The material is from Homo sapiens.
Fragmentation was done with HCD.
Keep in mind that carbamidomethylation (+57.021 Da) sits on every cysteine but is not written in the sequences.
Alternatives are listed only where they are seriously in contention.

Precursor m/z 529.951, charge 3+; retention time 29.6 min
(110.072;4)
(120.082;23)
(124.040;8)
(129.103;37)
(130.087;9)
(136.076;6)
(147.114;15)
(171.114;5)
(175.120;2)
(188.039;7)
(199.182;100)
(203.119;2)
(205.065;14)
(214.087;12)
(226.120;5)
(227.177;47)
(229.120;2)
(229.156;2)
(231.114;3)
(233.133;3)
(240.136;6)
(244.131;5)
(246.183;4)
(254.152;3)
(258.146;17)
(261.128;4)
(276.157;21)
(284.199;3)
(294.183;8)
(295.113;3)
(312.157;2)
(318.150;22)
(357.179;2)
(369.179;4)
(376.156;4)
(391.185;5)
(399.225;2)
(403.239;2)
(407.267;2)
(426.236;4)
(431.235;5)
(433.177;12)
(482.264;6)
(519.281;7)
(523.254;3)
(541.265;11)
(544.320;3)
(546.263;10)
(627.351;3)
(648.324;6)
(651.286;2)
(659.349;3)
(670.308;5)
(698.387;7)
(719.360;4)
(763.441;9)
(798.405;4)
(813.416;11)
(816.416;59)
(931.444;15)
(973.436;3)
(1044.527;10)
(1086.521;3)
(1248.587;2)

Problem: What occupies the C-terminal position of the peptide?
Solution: Lysine [K].

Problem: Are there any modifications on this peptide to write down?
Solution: Yes, it carries oxidation on M5.

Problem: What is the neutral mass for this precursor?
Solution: By the relation M = (m/z − 1.00728) × 3, M is 1586.831 Da.

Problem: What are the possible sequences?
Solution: ILLGM(+15.99)LDPAEKDEK, probability 99%

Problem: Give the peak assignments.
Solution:
a2 199.182
y7 816.416
b2 227.177
y1-18 129.103
internal LGM(+15.99) 318.150
y2 276.157
y2-18 258.146
y1 147.114
y8 931.444
internal GM(+15.99) 205.065
internal GM(+15.99)LD 433.177
internal PAEKD 541.265
y9 1044.527
y1-17 130.087
y4 519.281
y5 648.324
internal LLGM(+15.99) 431.235
internal PAEKDE 670.308
internal KD 244.131
internal LG 171.114
y3 391.185
y6 719.360
internal M(+15.99)L 261.128
y7-18 798.405
internal M(+15.99)LD 376.156
internal PAEK 426.236
internal M(+15.99)L-28 233.133
b5 544.320
internal LLG 284.199
internal LD 229.120
y11 1248.587

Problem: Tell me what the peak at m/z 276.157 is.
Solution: Identity of m/z 276.157: y2 - the last 2 residues (EK), charge 1+.

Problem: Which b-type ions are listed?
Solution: b2 and b5.

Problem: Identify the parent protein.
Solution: Peroxiredoxin-6 (PRDX6, P30041), residues 112 to 125.